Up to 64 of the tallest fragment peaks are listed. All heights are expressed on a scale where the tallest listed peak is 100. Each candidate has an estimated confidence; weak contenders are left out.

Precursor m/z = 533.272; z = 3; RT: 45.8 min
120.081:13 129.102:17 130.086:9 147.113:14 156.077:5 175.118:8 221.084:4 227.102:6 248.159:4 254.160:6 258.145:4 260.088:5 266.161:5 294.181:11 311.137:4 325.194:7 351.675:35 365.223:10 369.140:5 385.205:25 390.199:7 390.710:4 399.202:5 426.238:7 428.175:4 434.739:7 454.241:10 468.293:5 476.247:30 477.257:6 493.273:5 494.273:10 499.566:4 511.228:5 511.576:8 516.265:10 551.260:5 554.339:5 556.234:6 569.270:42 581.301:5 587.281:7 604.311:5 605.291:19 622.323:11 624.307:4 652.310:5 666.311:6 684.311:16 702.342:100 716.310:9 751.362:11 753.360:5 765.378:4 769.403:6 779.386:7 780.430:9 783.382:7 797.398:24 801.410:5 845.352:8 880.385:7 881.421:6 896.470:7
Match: HKEVSCLVPESNQK, probability 0.99
PTMs: none
Formula: C67H112N20O23S
Calculated mass: 1596.7930 Da
Intensity explained: 52%
Backbone bonds with an ion: 9 of 13
Protein match: S-adenosylmethionine-dependent nucleotide dehydratase RSAD2 (RSAD2, Q8WXG1)
Residues: 283-296
Ions assigned:
* 129.102 = y1-H2O
* 130.086 = y1-NH3
* 147.113 = y1
* 227.102 = int(PE)
* 258.145 = y2-NH3
* 266.161 = b2
* 351.675 = y6^2
* 390.199 = b7-H2O^2
* 399.202 = b7^2
* 428.175 = int(PESN)
* 476.247 = y4
* 494.273 = b4
* 556.234 = int(PESNQ)
* 581.301 = b5
* 587.281 = y5-H2O
* 605.291 = y5
* 684.311 = b6
* 702.342 = y6
* 769.403 = a7
* 779.386 = b7-H2O
* 797.398 = b7
* 801.410 = y7
* 896.470 = b8

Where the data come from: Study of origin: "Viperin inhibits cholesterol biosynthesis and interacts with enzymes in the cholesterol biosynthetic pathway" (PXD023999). This sample is of Homo sapiens origin. The study asks how the antiviral protein viperin affects cholesterol biosynthesis and which proteins it binds. FLAG-tagged viperin or empty vector was expressed in HEK293T cells, and anti-FLAG immunoprecipitates were analysed by label-free proteomics in triplicate to define the viperin interactome. Recorded for this sample: strain: HEK293T; material: cells; genotype: 3x-FLAG-viperin overexpression; treatment: anti-FLAG pull-down; extract: anti-FLAG immunoprecipitation. Protein cleavage by trypsin. Setup: Orbitrap Fusion, HCD.